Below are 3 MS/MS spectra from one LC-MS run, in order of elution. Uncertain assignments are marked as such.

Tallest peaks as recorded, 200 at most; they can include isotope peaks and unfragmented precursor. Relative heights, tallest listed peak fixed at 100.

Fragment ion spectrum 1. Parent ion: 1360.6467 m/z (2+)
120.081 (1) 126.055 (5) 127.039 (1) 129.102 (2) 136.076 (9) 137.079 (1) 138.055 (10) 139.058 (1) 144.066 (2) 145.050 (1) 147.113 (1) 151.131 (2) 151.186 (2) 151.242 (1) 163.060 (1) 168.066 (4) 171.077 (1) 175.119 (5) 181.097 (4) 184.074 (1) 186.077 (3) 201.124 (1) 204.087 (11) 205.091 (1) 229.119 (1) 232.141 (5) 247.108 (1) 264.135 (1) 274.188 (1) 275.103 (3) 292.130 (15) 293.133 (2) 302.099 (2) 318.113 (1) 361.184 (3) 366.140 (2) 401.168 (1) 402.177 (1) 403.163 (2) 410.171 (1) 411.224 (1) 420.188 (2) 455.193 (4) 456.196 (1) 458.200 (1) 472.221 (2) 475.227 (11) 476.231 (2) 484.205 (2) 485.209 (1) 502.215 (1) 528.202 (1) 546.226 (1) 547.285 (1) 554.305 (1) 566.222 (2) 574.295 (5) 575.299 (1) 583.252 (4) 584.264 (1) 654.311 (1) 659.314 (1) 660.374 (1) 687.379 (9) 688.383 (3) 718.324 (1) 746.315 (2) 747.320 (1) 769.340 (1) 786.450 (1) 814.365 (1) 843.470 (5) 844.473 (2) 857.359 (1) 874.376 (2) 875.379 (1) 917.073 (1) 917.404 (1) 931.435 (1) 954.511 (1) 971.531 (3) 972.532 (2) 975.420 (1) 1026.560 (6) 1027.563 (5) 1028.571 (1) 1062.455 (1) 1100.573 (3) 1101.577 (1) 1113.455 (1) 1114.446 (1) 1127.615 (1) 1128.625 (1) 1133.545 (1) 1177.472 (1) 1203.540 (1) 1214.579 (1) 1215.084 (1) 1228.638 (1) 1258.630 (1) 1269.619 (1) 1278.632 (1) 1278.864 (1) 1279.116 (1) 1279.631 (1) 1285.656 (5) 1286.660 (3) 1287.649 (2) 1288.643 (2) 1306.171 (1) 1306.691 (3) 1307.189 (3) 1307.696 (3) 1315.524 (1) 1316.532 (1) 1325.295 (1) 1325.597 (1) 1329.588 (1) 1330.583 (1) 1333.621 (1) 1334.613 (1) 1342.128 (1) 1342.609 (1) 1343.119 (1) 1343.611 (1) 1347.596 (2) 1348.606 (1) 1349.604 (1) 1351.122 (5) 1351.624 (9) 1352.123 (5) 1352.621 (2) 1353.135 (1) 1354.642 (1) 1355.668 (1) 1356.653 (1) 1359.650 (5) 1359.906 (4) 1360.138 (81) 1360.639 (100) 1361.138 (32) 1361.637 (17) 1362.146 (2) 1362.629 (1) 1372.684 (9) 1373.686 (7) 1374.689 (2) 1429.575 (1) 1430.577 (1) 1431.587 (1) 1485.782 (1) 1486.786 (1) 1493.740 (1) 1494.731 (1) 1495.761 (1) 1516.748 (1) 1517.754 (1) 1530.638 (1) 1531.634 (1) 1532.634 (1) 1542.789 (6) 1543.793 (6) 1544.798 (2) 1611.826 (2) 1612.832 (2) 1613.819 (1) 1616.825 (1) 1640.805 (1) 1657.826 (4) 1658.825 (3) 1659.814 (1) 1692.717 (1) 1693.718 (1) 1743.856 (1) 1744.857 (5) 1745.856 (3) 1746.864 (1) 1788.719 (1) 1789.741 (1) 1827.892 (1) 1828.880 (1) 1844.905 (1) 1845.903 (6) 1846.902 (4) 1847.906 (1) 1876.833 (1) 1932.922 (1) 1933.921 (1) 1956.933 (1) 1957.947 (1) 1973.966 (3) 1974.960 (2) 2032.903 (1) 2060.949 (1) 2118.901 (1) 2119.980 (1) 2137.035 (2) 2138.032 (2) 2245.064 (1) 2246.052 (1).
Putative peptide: EVMADIQSGGDVTQC(cam)TPPTALSGEVR at M+2 (45%); else EVMADIQ(deam)SGGDVTQC(cam)TPPTALSGEVR at M+1 (20%)
The extra dalton could be deamidation or an isotope peak.
Peak identities (top candidate):
| m/z | ion |
|---|---|
| 175.119 | y1 |
| 201.124 | a2 |
| 229.119 | b2 |
| 274.188 | y2 |
| 546.226 | b5 |
| 547.285 | y5 |
| 659.314 | b6 |
| 660.374 | y6 |
| 1026.560 | y10 |
| 1027.563 | y10 M+1 |
| 1028.571 | y10 M+2 |
| 1127.615 | y11 |
| 1128.625 | y11 M+1 |
| 1269.619 | y12-H2O |
| 1351.122 | prec-NH3^2 |
| 1351.624 | prec-NH3^2 M+1 |
| 1352.123 | prec-NH3^2 M+2 |
| 1352.621 | prec-NH3^2 M+3 |
| 1359.650 | prec^2 |
| 1516.748 | y14 |
| 1517.754 | y14 M+1 |
| 1692.717 | b16 |
| 1693.718 | b16 M+1 |
| 1844.905 | y18 |
| 1845.903 | y18 M+1 |
| 1846.902 | y18 M+2 |
| 1847.906 | y18 M+3 |

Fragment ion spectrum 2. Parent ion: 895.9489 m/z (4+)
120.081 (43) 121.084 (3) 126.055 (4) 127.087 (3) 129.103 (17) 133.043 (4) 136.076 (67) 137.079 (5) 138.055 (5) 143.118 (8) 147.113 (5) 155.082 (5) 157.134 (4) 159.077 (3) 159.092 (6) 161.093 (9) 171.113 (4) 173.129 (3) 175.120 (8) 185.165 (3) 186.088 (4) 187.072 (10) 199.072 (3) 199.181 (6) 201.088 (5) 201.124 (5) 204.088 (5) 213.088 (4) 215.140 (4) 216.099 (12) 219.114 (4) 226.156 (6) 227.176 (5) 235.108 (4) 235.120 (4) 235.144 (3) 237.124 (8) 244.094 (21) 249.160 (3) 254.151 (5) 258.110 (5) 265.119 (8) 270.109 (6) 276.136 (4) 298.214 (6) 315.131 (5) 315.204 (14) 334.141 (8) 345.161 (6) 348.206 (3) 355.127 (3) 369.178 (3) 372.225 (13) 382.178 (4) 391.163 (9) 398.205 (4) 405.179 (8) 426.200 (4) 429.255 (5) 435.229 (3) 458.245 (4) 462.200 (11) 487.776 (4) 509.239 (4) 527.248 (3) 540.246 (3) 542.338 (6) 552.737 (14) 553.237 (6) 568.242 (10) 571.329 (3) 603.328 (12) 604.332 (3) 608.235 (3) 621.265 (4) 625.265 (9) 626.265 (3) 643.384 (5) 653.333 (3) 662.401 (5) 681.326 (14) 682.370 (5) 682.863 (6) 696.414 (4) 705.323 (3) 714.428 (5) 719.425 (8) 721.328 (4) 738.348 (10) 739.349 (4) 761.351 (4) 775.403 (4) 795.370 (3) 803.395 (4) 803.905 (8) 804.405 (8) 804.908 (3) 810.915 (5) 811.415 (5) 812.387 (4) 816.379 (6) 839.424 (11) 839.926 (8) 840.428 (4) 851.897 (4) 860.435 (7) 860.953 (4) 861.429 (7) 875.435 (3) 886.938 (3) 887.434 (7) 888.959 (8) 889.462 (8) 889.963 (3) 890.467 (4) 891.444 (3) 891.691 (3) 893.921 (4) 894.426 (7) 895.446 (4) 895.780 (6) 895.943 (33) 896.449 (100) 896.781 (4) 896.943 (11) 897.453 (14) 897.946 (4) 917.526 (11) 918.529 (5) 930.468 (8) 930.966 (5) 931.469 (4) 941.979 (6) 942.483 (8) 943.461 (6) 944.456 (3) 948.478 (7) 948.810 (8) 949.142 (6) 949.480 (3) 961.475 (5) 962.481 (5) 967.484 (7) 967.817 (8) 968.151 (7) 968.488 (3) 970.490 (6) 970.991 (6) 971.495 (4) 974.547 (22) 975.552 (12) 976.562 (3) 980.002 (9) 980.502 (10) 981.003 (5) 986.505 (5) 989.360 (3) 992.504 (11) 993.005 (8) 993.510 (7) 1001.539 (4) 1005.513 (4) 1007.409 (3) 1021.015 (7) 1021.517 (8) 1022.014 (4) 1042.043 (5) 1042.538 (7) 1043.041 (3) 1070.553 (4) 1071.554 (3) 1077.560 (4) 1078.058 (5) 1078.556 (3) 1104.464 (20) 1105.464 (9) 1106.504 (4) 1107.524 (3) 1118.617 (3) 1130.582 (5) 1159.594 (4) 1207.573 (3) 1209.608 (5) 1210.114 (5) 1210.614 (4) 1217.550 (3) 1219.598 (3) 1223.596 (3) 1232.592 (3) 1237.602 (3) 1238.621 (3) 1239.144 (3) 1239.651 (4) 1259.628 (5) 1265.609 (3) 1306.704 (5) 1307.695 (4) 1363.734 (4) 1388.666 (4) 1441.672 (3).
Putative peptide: GEFAYIGPDGVTYAVTYVANEGGFQPSAPH(cam)IPKA (60%); else GEFAYIGPDGVTYAVTYVANEGGFQPSAPHIPK(cam)A (5%)
Positional isomers that this scan does not fully resolve.
Peak identities (top candidate):
| m/z | ion |
|---|---|
| 120.081 | imm. F |
| 121.084 | imm. F M+1 |
| 136.076 | imm. Y |
| 137.079 | imm. Y M+1 |
| 159.077 | a2 |
| 187.072 | b2 |
| 201.124 | y2-NH3 |
| 244.094 | int(EGG) |
| 270.109 | int(GPD) |
| 315.131 | int(ANE) |
| 315.204 | y3 |
| 334.141 | b3 |
| 369.178 | int(PDGV) |
| 382.178 | int(FAY) |
| 391.163 | int(EGGF) |
| 405.179 | b4 |
| 435.229 | int(VTYA) |
| 487.776 | y9^2 |
| 540.246 | a5 |
| 568.242 | b5 |
| 653.333 | a6 |
| 681.326 | b6 |
| 719.425 | y6 |
| 738.348 | b7 |
| 739.349 | b7 M+1 |
| 803.905 | y15^2 |
| 804.405 | y15^2 M+1 |
| 804.908 | y15^2 M+2 |
| 839.424 | y16^2 |
| 839.926 | y16^2 M+1 |
| 840.428 | y16^2 M+2 |
| 888.959 | y17^2 |
| 889.462 | y17^2 M+1 |
| 889.963 | y17^2 M+2 |
| 890.467 | y17^2 M+3 |
| 891.444 | prec-H2O^4 |
| 891.691 | prec-NH3^4 |
| 895.943 | prec^4 |
| 948.478 | y27^3 |
| 948.810 | y27^3 M+1 |
| 949.142 | y27^3 M+2 |
| 949.480 | y27^3 M+3 |
| 967.484 | y28^3 |
| 967.817 | y28^3 M+1 |
| 968.151 | y28^3 M+2 |
| 968.488 | y28^3 M+3 |
| 970.490 | y18^2 |
| 970.991 | y18^2 M+1 |
| 971.495 | y18^2 M+2 |
| 974.547 | y9 |
| 975.552 | y9 M+1 |
| 976.562 | y9 M+2 |
| 1021.015 | y19^2 |
| 1021.517 | y19^2 M+1 |
| 1022.014 | y19^2 M+2 |
| 1070.553 | y20^2 |
| 1207.573 | b12 |
| 1306.704 | y12 |
| 1441.672 | b14 |

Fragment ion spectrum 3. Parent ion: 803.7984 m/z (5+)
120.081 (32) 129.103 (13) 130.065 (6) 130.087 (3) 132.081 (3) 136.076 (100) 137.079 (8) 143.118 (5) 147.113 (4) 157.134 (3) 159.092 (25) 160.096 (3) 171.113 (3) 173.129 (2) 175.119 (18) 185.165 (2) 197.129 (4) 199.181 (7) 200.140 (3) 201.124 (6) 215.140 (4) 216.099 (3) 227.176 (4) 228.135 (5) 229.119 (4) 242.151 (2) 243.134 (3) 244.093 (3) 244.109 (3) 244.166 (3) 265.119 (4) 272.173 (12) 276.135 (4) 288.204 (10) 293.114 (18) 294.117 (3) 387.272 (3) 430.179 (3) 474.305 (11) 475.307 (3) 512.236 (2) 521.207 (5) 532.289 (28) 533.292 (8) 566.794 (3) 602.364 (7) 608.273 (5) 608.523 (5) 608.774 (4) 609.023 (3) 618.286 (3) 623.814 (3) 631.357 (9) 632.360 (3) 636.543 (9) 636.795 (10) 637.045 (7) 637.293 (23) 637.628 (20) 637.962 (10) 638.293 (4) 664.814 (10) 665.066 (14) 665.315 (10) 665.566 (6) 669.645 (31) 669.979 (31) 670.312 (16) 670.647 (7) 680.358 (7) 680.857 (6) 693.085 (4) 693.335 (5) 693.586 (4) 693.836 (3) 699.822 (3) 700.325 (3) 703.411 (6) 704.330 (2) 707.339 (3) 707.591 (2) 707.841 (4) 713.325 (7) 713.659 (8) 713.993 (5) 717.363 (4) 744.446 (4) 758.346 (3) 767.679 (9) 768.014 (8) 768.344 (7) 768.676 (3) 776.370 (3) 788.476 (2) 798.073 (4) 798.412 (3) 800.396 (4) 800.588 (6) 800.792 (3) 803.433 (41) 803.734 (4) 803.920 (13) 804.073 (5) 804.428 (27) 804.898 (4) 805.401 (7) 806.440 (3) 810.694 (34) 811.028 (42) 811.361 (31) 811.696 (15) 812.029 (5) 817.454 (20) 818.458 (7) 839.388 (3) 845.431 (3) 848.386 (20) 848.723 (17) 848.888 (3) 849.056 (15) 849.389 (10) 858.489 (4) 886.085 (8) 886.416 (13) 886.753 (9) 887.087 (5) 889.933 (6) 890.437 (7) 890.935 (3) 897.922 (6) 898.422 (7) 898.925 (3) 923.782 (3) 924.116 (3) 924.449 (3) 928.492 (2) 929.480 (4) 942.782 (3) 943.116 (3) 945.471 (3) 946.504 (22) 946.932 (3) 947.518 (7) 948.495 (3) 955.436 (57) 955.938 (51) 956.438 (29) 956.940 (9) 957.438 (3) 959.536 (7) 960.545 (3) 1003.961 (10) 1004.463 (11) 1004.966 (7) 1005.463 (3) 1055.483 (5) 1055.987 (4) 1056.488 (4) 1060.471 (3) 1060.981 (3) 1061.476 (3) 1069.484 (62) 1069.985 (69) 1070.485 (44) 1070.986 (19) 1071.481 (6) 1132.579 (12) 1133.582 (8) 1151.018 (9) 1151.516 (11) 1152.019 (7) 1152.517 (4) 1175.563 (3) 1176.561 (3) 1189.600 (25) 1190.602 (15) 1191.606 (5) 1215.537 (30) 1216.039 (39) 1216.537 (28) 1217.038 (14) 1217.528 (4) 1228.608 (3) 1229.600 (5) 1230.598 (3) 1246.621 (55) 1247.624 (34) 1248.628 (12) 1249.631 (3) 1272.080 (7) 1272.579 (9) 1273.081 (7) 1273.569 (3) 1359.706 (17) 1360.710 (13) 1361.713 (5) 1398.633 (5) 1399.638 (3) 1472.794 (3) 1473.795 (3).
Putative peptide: GPH(cam)NC(cam)HVSLTTHPAEVDPMYEIIIGGWENTQSVIR (25%); else GPHNC(cam)H(cam)VSLTTHPAEVDPMYEIIIGGWENTQSVIR (20%); else GPHNC(cam)HVSLTTH(cam)PAEVDPMYEIIIGGWENTQSVIR (10%)
Positional isomers that this scan does not fully resolve.
Peak identities (top candidate):
| m/z | ion |
|---|---|
| 136.076 | imm. Y |
| 137.079 | imm. Y M+1 |
| 143.118 | int(IG-CO) |
| 159.092 | imm. W |
| 160.096 | imm. W M+1 |
| 171.113 | int(IG) |
| 173.129 | int(SL-CO) |
| 175.119 | y1 |
| 197.129 | int(LT-H2O) |
| 199.181 | int(II-CO) |
| 201.124 | int(SL) |
| 215.140 | int(LT) |
| 216.099 | int(NT) |
| 227.176 | int(II) |
| 228.135 | int(IGG) |
| 229.119 | int(EV) |
| 243.134 | int(EI) |
| 244.093 | int(EN) |
| 244.109 | int(GW) |
| 265.119 | int(YE-CO) |
| 288.204 | y2 |
| 293.114 | int(YE) |
| 294.117 | int(YE) M+1 |
| 387.272 | y3 |
| 474.305 | y4 |
| 475.307 | y4 M+1 |
| 512.236 | int(PAEVD) |
| 521.207 | int(PMYE) |
| 566.794 | y9^2 |
| 602.364 | y5 |
| 623.814 | y11^2 |
| 637.293 | b17^3 |
| 637.628 | b17^3 M+1 |
| 637.962 | b17^3 M+2 |
| 638.293 | b17^3 M+3 |
| 669.645 | b18^3 |
| 669.979 | b18^3 M+1 |
| 670.312 | b18^3 M+2 |
| 670.647 | b18^3 M+3 |
| 680.358 | y12^2 |
| 680.857 | y12^2 M+1 |
| 699.822 | b12^2 |
| 700.325 | b12^2 M+1 |
| 703.411 | y6 |
| 713.325 | b19^3 |
| 713.659 | b19^3 M+1 |
| 713.993 | b19^3 M+2 |
| 767.679 | b20^3 |
| 768.014 | b20^3 M+1 |
| 768.344 | b20^3 M+2 |
| 768.676 | b20^3 M+3 |
| 810.694 | b21^3 |
| 811.028 | b21^3 M+1 |
| 811.361 | b21^3 M+2 |
| 811.696 | b21^3 M+3 |
| 817.454 | y7 |
| 818.458 | y7 M+1 |
| 839.388 | b15-H2O^2 |
| 848.386 | b15^2 |
| 848.888 | b15^2 M+1 |
| 886.085 | b23^3 |
| 886.416 | b23^3 M+1 |
| 886.753 | b23^3 M+2 |
| 887.087 | b23^3 M+3 |
| 897.922 | b16^2 |
| 898.422 | b16^2 M+1 |
| 898.925 | b16^2 M+2 |
| 923.782 | b24^3 |
| 924.116 | b24^3 M+1 |
| 924.449 | b24^3 M+2 |
| 928.492 | y8-H2O |
| 929.480 | y8-NH3 |
| 942.782 | b25^3 |
| 943.116 | b25^3 M+1 |
| 946.504 | y8 |
| 946.932 | b17-NH3^2 |
| 955.436 | b17^2 |
| 955.938 | b17^2 M+1 |
| 956.438 | b17^2 M+2 |
| 956.940 | b17^2 M+3 |
| 1003.961 | b18^2 |
| 1004.463 | b18^2 M+1 |
| 1004.966 | b18^2 M+2 |
| 1005.463 | b18^2 M+3 |
| 1060.471 | b19-H2O^2 |
| 1060.981 | b19-H2O^2 M+1 |
| 1061.476 | b19-H2O^2 M+2 |
| 1069.484 | b19^2 |
| 1069.985 | b19^2 M+1 |
| 1070.485 | b19^2 M+2 |
| 1070.986 | b19^2 M+3 |
| 1132.579 | y9 |
| 1133.582 | y9 M+1 |
| 1151.018 | b20^2 |
| 1151.516 | b20^2 M+1 |
| 1152.019 | b20^2 M+2 |
| 1152.517 | b20^2 M+3 |
| 1189.600 | y10 |
| 1190.602 | y10 M+1 |
| 1191.606 | y10 M+2 |
| 1215.537 | b21^2 |
| 1216.039 | b21^2 M+1 |
| 1216.537 | b21^2 M+2 |
| 1217.038 | b21^2 M+3 |
| 1228.608 | y11-H2O |
| 1229.600 | y11-NH3 |
| 1230.598 | y11-NH3 M+1 |
| 1246.621 | y11 |
| 1247.624 | y11 M+1 |
| 1248.628 | y11 M+2 |
| 1249.631 | y11 M+3 |
| 1272.080 | b22^2 |
| 1272.579 | b22^2 M+1 |
| 1273.081 | b22^2 M+2 |
| 1359.706 | y12 |
| 1360.710 | y12 M+1 |
| 1361.713 | y12 M+2 |
| 1398.633 | b12 |
| 1399.638 | b12 M+1 |
| 1472.794 | y13 |
| 1473.795 | y13 M+1 |

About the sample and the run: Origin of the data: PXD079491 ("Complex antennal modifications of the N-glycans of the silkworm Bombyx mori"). Sample from Bombyx mori. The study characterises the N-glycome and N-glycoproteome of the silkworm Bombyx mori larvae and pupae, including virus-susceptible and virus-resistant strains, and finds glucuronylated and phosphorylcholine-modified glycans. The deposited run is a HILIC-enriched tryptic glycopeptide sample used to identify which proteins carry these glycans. Conditions of this sample: extract: HILIC glycopeptide enrichment, trypsin in-solution digest. The proteins underwent trypsin digestion. For these measurements the instrument was Q Exactive HF and fragmentation was done by HCD.